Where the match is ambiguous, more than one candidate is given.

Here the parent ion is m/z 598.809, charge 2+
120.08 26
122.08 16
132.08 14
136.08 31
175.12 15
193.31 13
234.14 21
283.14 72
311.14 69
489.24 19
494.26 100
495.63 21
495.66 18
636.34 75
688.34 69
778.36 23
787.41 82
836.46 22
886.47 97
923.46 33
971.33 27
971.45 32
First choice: YFVVGHPYSK
P(correct): 0.99
PTMs: none
Chemical formula: C59H81N13O14
Monoisotopic mass: 1195.6026 Da
Cleavages seen: 5 of 9
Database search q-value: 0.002
Neutral mass: 1195.603 Da
Order not shown by the fragments: Y1-F2, G5-H6, P7-Y8, S9-K10
Identified fragments:
ion	m/z
immonium F	120.08
immonium Y	136.08
y2	234.14
a2	283.14
b2	311.14
y4	494.26
y6	688.34
y7	787.41
y8	886.47

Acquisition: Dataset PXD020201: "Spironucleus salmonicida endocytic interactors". Species sampled: Spironucleus salmonicida. The study looks at the endocytic system of Giardia lamblia and related metamonads, including clathrin heavy chain (CHC) and light chain across lineages. For Spironucleus salmonicida, HA-tagged CHC interactors were identified by native (non-cross-linked) co-immunoprecipitation, with co-IPs from non-transgenic wild-type parasites as controls. Sample details: extract: native anti-HA co-immunoprecipitation eluate. Proteolysis was carried out with trypsin. Acquisition instrument: Orbitrap Fusion Lumos.